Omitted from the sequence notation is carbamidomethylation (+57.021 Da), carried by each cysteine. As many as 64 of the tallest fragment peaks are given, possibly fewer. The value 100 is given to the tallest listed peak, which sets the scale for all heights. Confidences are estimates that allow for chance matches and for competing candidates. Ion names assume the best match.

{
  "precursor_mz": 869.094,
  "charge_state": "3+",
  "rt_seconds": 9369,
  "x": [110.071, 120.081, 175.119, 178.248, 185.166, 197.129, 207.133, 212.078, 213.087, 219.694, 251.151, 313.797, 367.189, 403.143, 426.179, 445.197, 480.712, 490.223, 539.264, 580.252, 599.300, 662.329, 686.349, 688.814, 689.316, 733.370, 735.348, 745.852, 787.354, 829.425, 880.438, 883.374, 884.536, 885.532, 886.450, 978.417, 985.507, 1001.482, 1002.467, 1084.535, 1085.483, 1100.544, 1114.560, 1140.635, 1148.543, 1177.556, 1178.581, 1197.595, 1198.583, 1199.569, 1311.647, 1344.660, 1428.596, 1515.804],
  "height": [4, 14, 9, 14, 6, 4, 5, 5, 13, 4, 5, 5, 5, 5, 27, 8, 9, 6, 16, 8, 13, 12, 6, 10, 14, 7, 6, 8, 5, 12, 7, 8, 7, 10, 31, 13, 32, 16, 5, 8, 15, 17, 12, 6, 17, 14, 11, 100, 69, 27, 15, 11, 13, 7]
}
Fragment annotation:
y11 1197.595
y9 985.507
y8 886.450
y10 1100.544
b11 1148.543
F immonium 120.081
y11^2 599.300
b9 978.417
y7 829.425
y12 1344.660
y1 175.119
b11-CH4SO 1084.535
b5 580.252
Possible identities:
1. TM(ox)LAM(ox)PETALGLFPDVGGSYFLSR (confidence 0.90)
Modified residues: oxidation on M2 and oxidation on M5
Matched intensity: 39%
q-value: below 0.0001
From protein: 3-hydroxyisobutyryl-CoA hydrolase, mitochondrial (hach-1, Q19278)
Position in protein: 166-189
Species: Caenorhabditis elegans

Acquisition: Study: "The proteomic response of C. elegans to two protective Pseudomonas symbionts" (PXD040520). The sample originates from Caenorhabditis elegans. Conditions of this sample: material: whole body; genotype: wild type; treatment: Escherichia coli OP50 (control); time: 12 h post L4 (young adult); medium: peptone-free medium plates. Cleavage enzyme: trypsin. The instrument in this experiment was Orbitrap Fusion Lumos; ions were fragmented by HCD.